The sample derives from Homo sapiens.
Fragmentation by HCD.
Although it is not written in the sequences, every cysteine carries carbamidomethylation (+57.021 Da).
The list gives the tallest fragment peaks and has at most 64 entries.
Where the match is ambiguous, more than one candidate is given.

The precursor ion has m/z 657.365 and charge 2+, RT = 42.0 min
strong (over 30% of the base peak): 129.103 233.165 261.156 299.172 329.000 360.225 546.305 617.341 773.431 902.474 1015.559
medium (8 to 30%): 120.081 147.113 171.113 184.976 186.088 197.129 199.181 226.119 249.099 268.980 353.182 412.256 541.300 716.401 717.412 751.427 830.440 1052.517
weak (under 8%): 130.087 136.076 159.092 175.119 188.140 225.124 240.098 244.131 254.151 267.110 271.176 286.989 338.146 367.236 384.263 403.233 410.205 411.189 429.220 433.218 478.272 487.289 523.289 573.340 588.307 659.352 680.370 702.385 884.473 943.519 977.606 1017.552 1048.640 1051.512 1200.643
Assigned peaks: y1 147.113; y2 261.156; y3 360.225; y4 546.305; y5 617.341; y7 773.431; y8 902.474; y9 1015.559; y11 1200.643; b2 171.113; b3 299.172; b4 412.256; b5 541.300; y1-18 129.103; y1-17 130.087; y2-17 244.131; y8-18 884.473; b5-18 523.289; a3 271.176; a4 384.263; GQ internal 186.088; Imm-W 159.092
Possible peptides:
* LGQLEGVAWVNK (confidence 99%)
Modifications: none | Calculated monoisotopic mass: 1312.7139 Da | Matched intensity: 61% | Taxon: Homo sapiens | Residues the ladder does not order: G6-V7